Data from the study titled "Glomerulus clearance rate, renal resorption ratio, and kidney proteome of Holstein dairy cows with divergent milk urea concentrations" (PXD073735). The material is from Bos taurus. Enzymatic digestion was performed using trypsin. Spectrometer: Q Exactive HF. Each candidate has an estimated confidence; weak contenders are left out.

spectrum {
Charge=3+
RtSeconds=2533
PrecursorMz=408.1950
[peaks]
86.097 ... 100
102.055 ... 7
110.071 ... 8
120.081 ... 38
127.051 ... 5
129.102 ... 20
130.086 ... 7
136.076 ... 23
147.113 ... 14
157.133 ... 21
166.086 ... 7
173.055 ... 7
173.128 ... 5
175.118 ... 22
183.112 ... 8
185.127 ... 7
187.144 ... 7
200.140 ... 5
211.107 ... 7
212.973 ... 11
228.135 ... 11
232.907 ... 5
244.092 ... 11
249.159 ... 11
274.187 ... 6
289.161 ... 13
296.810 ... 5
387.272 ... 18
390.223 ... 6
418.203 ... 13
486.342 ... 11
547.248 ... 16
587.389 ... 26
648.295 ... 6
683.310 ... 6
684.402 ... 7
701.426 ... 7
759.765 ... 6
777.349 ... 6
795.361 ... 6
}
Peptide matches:
* ALDGAFTEENR - 99%
Mods: none; Protein: Talin 1 (TLN1, A0AAA9RW41); Protein positions: 1562-1572; Order not shown by the fragments: A1-L2, D3-A5
Peak labels: imm. L/I = 86.097, imm. F = 120.081, y1+ = 175.118, a2+ = 157.133, y4+ = 547.248, y2+ = 289.161, y3+ = 418.203, int EN = 244.092, b2+ = 185.127, imm. E = 102.055, int DG = 173.055, y6-H2O+ = 777.349, y5+ = 648.295, y6+ = 795.361